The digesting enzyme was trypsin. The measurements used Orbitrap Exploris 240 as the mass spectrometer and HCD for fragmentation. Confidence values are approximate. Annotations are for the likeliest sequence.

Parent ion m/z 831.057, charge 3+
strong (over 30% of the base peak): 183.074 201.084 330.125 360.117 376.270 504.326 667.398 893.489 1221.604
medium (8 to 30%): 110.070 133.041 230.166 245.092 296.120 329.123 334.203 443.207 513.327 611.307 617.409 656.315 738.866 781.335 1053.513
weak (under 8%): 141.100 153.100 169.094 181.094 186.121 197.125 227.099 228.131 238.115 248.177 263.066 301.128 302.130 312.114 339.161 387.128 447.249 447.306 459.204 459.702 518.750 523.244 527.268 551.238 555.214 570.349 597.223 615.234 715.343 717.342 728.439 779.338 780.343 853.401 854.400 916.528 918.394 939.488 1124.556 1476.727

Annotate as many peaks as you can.
376.270 = y1 +K(+229.16) | 513.327 = y2 +H | 570.349 = y3 +G | 667.398 = y4 +P | 334.203 = y4²⁺ | 893.489 = y6 +PE | 447.249 = y6²⁺ | 1053.513 = y7 +C(+57.02) | 527.268 = y7²⁺ | 1124.556 = y8 +A | 1221.604 = y9 +P | 611.307 = y9²⁺ | 1476.727 = y12 +PSA | 738.866 = y12²⁺ | 201.084 = b2 +(+42.01)-SA | 330.125 = b3 +E | 443.207 = b4 +L | 656.315 = b6 +NV | 518.750 = y7-NH3²⁺ | 183.074 = b2-H2O | 312.114 = b3-H2O | 302.130 = a3 | 141.100 = internal AP-CO | 169.094 = internal AP | 197.125 = internal VP | 227.099 = internal PE | 228.131 = internal LN | 245.092 = internal PM(+15.99) | 263.066 = internal M(+15.99)D | 329.123 = internal PAC(+57.02) | 360.117 = internal PM(+15.99)D | 387.128 = internal C(+57.02)PE | 555.214 = internal PAC(+57.02)PE | 615.234 = internal PM(+15.99)DPSA | 110.070 = imm(H) | 133.041 = imm(C(cam)) | 230.166 = whole tag

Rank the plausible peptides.
(+42.01)-SAELNVPM(+15.99)DPSAPAC(+57.02)PEPGHK(+229.16) [99%]

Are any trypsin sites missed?
None were missed.

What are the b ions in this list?
b2, b3, b4 and b6.

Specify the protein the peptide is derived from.
Protein orai-2 (Orai2, Q8BH10), residues 2 to 22.